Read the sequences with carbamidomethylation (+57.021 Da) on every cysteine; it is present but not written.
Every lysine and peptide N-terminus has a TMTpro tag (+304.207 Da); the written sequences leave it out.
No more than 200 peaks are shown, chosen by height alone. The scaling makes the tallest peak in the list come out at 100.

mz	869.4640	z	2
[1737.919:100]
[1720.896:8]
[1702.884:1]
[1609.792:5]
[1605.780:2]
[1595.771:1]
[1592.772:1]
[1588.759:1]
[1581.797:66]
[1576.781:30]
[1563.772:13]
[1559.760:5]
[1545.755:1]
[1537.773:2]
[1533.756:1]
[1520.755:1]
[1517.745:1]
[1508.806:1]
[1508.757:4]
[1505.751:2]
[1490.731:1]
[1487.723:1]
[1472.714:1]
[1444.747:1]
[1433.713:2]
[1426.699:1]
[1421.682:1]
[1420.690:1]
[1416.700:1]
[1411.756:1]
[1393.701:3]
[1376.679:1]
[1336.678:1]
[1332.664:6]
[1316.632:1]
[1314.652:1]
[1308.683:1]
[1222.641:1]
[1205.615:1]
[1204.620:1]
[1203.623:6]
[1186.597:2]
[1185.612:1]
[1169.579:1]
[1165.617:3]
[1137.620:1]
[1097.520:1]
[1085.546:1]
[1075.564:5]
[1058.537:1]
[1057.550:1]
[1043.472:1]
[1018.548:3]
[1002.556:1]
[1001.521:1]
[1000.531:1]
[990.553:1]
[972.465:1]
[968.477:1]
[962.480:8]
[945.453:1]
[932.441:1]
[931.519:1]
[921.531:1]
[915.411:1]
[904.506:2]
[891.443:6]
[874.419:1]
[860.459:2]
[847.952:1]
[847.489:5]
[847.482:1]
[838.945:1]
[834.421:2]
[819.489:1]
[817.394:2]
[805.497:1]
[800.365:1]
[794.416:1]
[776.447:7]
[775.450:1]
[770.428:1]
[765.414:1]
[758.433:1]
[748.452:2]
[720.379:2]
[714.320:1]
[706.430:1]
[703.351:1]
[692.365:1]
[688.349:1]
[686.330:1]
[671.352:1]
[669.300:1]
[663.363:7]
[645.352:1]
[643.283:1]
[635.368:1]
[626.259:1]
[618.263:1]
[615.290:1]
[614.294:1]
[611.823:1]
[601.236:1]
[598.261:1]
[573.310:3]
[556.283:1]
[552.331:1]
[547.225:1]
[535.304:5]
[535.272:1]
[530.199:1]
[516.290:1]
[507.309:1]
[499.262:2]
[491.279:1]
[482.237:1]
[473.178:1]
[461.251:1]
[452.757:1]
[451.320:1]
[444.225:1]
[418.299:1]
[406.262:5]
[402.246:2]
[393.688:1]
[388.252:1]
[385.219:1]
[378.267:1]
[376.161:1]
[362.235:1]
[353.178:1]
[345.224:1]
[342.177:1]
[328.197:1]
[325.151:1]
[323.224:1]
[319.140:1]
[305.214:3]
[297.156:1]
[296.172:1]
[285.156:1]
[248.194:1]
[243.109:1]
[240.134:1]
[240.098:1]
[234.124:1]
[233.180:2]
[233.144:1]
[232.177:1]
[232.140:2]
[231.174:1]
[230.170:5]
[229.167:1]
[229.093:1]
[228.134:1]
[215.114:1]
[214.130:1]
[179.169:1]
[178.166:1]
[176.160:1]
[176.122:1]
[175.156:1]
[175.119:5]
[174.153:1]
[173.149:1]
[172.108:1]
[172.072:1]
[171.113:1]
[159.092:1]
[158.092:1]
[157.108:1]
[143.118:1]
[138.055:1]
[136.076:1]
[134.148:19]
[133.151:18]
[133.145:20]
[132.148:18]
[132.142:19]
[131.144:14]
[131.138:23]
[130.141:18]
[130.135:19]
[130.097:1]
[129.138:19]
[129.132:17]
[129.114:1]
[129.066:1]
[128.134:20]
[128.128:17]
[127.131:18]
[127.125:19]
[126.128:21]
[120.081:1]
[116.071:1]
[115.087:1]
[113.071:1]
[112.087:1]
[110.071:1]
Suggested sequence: TEQLAGNFGNGIGR (confident, 99%)
Modified residues: only the fixed ones
Theoretical neutral mass: 1736.9130 Da
Bonds covered: 13 of 13
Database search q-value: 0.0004
Source protein: Carnitine O-palmitoyltransferase 2, mitochondrial (CPT2, A0A9F2N695)
Assigned peaks: 112.087 = imm(R-NH3) | 120.081 = imm(F) | 126.128 = tag reporter | 127.125 = tag reporter | 127.131 = tag reporter | 128.128 = tag reporter | 128.134 = tag reporter | 129.114 = imm(R) | 129.132 = tag reporter | 129.138 = tag reporter | 130.135 = tag reporter | 130.141 = tag reporter | 131.138 = tag reporter | 131.144 = tag reporter | 132.142 = tag reporter | 132.148 = tag reporter | 133.145 = tag reporter | 133.151 = tag reporter | 134.148 = tag reporter | 157.108 = y1-H2O | 158.092 = y1-NH3 | 175.119 = y1 | 176.122 = y1 13C | 214.130 = y2-H2O | 215.114 = y2-NH3 | 228.134 = internal GIG | 229.093 = internal GNG | 232.140 = y2 | 233.144 = y2 13C | 243.109 = internal AGN | 285.156 = internal NGI | 305.214 = tag ion | 319.140 = internal GNF | 328.197 = y3-NH3 | 342.177 = internal GNGI | 345.224 = y3 | 376.161 = internal GNFG | 378.267 = a1 | 385.219 = y4-NH3 | 402.246 = y4 | 406.262 = b1 | 499.262 = y5-NH3 | 507.309 = a2 | 516.290 = y5 | 535.304 = b2 | 556.283 = y6-NH3 | 573.310 = y6 | 635.368 = a3 | 645.352 = b3-H2O | 663.363 = b3 | 703.351 = y7-NH3 | 720.379 = y7 | 748.452 = a4 | 758.433 = b4-H2O | 776.447 = b4 | 817.394 = y8-NH3 | 819.489 = a5 | 834.421 = y8 | 847.489 = b5 | 860.459 = parent-H2O(2+) | 874.419 = y9-NH3 | 891.443 = y9 | 904.506 = b6 | 945.453 = y10-NH3 | 962.480 = y10 | 990.553 = a7 | 1000.531 = b7-H2O | 1001.521 = b7-NH3 | 1018.548 = b7 | 1058.537 = y11-NH3 | 1075.564 = y11 | 1137.620 = a8 | 1165.617 = b8 | 1186.597 = y12-NH3 | 1203.623 = y12 | 1204.620 = y12 13C | 1205.615 = b9-NH3 | 1222.641 = b9 | 1308.683 = a10 | 1314.652 = y13-H2O | 1332.664 = y13 | 1336.678 = b10 | 1376.679 = b11-NH3 | 1393.701 = b11 | 1737.919 = parent

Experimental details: Sample organism: Python bivittatus. Experimental condition: material: heart ventricle tissue; mixed: pooled feeding timepoints (TMT multiplex). Peptides were generated by digestion with trypsin. The mass spectrometer used for acquisition was Q Exactive HF-X. Peaks come from MaxQuant's processed lists, in which most multiply charged fragments are given as 1+.